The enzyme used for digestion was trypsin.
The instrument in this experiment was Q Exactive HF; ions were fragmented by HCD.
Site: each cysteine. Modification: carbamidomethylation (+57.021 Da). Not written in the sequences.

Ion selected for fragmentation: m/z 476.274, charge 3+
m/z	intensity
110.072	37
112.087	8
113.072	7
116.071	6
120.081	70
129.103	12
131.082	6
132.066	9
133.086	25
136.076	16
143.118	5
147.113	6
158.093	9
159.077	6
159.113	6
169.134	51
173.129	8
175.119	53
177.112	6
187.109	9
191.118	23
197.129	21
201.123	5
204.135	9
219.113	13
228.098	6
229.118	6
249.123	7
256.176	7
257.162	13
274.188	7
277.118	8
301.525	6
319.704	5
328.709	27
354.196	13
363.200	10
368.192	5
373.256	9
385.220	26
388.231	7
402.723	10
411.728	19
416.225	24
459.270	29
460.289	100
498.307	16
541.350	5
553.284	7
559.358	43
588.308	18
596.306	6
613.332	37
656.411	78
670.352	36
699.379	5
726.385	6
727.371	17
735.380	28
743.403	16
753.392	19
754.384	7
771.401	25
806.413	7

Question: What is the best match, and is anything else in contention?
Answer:
  RVELDGTPVSVVR, probability 0.99

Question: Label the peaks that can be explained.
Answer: 175.119 y1; 274.188 y2; 373.256 y3; 460.289 y4; 559.358 y5; 656.411 y6; 328.709 y6++; 256.176 b2; 385.220 b3; 498.307 b4; 613.332 b5; 670.352 b6; 771.401 b7; 158.093 y1-NH3; 257.162 y2-NH3; 541.350 y5-H2O; 319.704 y6-H2O++; 368.192 b3-NH3; 596.306 b5-NH3; 753.392 b7-H2O; 743.403 a7; 131.082 internal GT-CO; 159.077 internal GT; 159.113 internal VS-CO; 169.134 internal PV-CO; 187.109 internal VS; 197.129 internal PV; 201.123 internal VE-CO; 229.118 internal VE; 112.087 imm R-NH3

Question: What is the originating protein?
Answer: Non-heme iron oxygenase ferredoxin subunit (OGH68_08315, A0ABY6I418), residues 19 to 31.

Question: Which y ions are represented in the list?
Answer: y1, y2, y3, y4, y5 and y6.

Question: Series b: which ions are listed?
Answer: b2, b3, b4, b5, b6 and b7.